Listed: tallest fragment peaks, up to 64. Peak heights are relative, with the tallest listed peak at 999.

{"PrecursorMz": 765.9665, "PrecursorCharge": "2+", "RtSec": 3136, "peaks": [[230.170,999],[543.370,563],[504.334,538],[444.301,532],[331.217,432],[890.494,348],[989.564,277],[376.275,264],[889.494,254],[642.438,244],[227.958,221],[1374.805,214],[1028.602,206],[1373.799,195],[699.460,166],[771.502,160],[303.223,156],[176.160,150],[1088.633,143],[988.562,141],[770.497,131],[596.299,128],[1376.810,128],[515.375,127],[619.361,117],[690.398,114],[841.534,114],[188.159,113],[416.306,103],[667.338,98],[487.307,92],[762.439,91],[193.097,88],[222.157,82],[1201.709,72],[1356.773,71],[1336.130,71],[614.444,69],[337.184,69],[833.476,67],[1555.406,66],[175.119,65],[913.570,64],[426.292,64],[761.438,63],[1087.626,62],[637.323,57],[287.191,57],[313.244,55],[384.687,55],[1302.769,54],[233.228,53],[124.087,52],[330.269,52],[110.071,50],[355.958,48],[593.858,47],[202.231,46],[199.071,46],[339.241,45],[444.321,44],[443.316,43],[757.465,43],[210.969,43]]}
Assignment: (tmt)-TIVVGAAADQK(tmt) - secure
PTMs: a TMT 6/10/11-plex tag on the N-terminus and a TMT 6/10/11-plex tag on K11; Molecular formula: C62[13C]8H121N15[15N]2O20; Cleavage: one end was not made by the enzyme; Order not shown by the fragments: none
Assigned peaks: [(230.170, "cleaved tag"), (303.223, "a(1)"), (331.217, "b(1)"), (376.275, "y(1)"), (416.306, "a(2)"), (426.292, "b(2)-H2O"), (444.301, "b(2)"), (487.307, "y(2)-NH3"), (504.334, "y(2)"), (515.375, "a(3)"), (543.370, "b(3)"), (614.444, "a(4)"), (619.361, "y(3)"), (642.438, "b(4)"), (690.398, "y(4)"), (699.460, "b(5)"), (761.438, "y(5)"), (770.497, "b(6)"), (841.534, "b(7)"), (889.494, "y(7)"), (988.562, "y(8)"), (1087.626, "y(9)")]

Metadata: Source species: Drosophila melanogaster. 18-24 h embryos lysed in NP40 buffer; anti-HA magnetic bead IP; methanol/chloroform precipitation, trypsin digestion, TMT10plex labelling, pooled; MudPIT (C18/SCX) nanoLC-MS/MS with data-dependent HCD on Orbitrap. The digesting enzyme was trypsin. These are HCD spectra acquired on Orbitrap Fusion.